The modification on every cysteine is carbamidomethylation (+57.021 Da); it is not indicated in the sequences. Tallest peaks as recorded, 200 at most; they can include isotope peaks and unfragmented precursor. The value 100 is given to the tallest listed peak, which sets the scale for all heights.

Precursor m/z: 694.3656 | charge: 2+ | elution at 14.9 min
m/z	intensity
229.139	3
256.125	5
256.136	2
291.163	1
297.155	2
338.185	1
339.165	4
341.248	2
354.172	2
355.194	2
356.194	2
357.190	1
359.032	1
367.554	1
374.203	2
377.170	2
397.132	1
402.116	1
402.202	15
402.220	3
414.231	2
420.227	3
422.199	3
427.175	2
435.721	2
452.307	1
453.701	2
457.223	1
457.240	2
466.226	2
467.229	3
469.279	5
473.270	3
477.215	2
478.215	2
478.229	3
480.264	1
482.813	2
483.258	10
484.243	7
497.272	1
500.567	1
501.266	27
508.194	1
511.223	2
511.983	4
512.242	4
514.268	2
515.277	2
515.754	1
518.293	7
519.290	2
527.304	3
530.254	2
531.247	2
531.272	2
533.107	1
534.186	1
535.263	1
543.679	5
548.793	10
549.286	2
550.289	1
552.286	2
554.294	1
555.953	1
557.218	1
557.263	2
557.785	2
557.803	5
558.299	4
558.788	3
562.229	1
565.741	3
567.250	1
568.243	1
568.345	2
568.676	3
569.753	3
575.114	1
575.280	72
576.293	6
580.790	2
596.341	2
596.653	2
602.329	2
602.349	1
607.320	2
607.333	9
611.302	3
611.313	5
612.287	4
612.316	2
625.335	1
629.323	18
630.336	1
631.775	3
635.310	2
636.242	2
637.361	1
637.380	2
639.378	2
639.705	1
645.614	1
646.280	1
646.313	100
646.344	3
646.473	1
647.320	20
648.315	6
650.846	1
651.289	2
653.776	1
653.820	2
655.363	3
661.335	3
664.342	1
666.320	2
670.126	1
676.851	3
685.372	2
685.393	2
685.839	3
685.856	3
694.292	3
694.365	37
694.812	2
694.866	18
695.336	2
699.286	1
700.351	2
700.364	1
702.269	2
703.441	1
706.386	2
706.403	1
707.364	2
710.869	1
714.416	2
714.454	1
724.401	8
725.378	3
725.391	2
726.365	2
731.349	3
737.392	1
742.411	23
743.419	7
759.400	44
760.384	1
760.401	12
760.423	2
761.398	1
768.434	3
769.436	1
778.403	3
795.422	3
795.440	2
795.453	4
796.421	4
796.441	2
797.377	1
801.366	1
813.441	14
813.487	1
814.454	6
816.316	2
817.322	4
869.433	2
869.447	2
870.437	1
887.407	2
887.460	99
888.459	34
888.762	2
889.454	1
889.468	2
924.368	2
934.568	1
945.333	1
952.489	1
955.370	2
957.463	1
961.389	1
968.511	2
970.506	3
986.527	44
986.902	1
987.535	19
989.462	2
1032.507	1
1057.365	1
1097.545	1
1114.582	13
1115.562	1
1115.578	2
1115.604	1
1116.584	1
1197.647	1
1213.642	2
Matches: {"SSVQVQIAPTSDR": 0.99}
Formula: C57H98N18O22
Theoretical neutral mass: 1386.7103 Da
Precursor error: +4.6 ppm
Explained intensity: 71%
Bonds covered: 10 of 12
Species: Pichia kluyveri
Measured neutral mass: 1386.717 Da
Peak labels: [(256.13, "b3-H2O"), (356.19, "internal-QVQ"), (374.20, "a4"), (377.17, "y3"), (402.20, "b4"), (435.72, "y8-NH3^2"), (469.28, "internal-QVQI"), (473.27, "a5"), (478.23, "y4"), (483.26, "b5-H2O"), (484.24, "b5-NH3"), (501.27, "b5"), (548.79, "y10-H2O^2"), (549.29, "y10-NH3^2"), (557.26, "y5-H2O"), (557.80, "y10^2"), (575.28, "y5"), (607.33, "y11^2"), (611.31, "b6-H2O"), (612.29, "b6-NH3"), (612.32, "b6-H2O isotope"), (629.32, "b6"), (646.31, "y6"), (647.32, "y6 isotope"), (650.85, "y12^2"), (685.86, "precursor-NH3^2"), (694.37, "precursor^2"), (694.87, "precursor^2 isotope"), (714.42, "a7"), (724.40, "b7-H2O"), (725.38, "b7-NH3"), (742.41, "b7"), (743.42, "b7 isotope"), (759.40, "y7"), (760.40, "y7 isotope"), (761.40, "y7 2nd isotope"), (795.42, "b8-H2O"), (796.42, "b8-NH3"), (813.44, "b8"), (869.45, "y8-H2O"), (887.46, "y8"), (888.46, "y8 isotope"), (889.47, "y8 2nd isotope"), (968.51, "y9-H2O"), (986.53, "y9"), (987.54, "y9 isotope"), (1097.55, "y10-NH3"), (1114.58, "y10"), (1115.58, "y10 isotope"), (1116.58, "y10 2nd isotope"), (1213.64, "y11")]

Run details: Species in the dataset: Pichia kudriavzevii and Pichia kluyveri. Conditions of this sample: material: cells from culture; treatment: mono-culture. The digesting enzyme was trypsin. Spectra were acquired on timsTOF Pro.